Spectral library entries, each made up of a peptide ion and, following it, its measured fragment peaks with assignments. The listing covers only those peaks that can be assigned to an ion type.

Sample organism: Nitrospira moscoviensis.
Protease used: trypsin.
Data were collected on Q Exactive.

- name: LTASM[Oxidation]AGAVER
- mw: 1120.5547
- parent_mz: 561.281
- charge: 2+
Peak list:
86.0966 | 100% immonium L/I; 104.0528 | 15% immonium M; 112.0873 | 11% immonium R-NH3; 175.1182 | 61% y1;
187.1437 | 34% a2; 197.1281 | 51% b2-H2O; 215.1390 | 18% b2; 531.2875 | 26% y5;
602.3207 | 38% y6; 836.3976 | 20% y8
Confidence: firm, 99%

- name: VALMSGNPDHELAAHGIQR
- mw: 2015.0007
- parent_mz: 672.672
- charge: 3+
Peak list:
143.1167 | 83% a2; 171.1111 | 100% b2; 175.1172 | 42% y1; 284.1940 | 43% b3;
681.3720 | 62% y6; 752.4135 | 40% y7; 801.3893 | 74% y15 2+; 865.4969 | 48% y8;
866.9073 | 36% y16 2+; 994.5428 | 40% y9; 1131.5973 | 41% y10
Confidence: firm, 99%

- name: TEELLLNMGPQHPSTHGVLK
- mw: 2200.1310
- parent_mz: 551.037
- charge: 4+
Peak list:
203.1016 | 77% a2; 213.0856 | 12% b2-H2O; 231.0963 | 76% b2; 260.1953 | 30% y2;
342.1281 | 11% b3-H2O; 360.1378 | 58% b3; 363.1757 | 9% internal PQH; 372.1740 | 13% internal EEL;
416.2852 | 16% y4; 419.7408 | 11% y8 2+; 445.2270 | 9% a4; 450.2051 | 10% internal QHPS;
455.2133 | 14% b4-H2O; 473.2217 | 45% b4; 479.2676 | 9% y9-H2O 2+; 488.2705 | 14% y9 2+;
558.3088 | 10% a5; 568.2962 | 17% b5-H2O; 579.2850 | 18% internal PSTHGV; 586.3060 | 19% b5;
600.8270 | 15% y11 2+; 629.3359 | 46% y12 2+; 694.8554 | 16% y13 2+; 741.4279 | 14% y7;
743.3602 | 14% y14-NH3 2+; 751.8706 | 12% y14 2+; 799.9066 | 9% y15-NH3 2+; 820.4646 | 8% y8-H2O;
838.4729 | 100% y8; 975.5274 | 19% y9
Confidence: firm, 99%

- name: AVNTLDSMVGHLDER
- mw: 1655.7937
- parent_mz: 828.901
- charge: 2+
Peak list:
143.1164 | 45% a2; 171.1121 | 45% b2; 175.1175 | 100% y1; 198.0859 | 32% internal NT-H2O;
216.0961 | 23% internal NT; 304.1593 | 89% y2; 329.1825 | 20% internal NTL; 368.1916 | 25% b4-H2O;
386.2044 | 23% b4; 419.1882 | 22% y3; 532.2676 | 19% y4; 669.3339 | 29% y5;
726.3577 | 62% y6; 825.4178 | 32% y7; 1043.4962 | 55% y9; 1158.5085 | 60% y10;
1271.6012 | 37% y11
Confidence: firm, 99%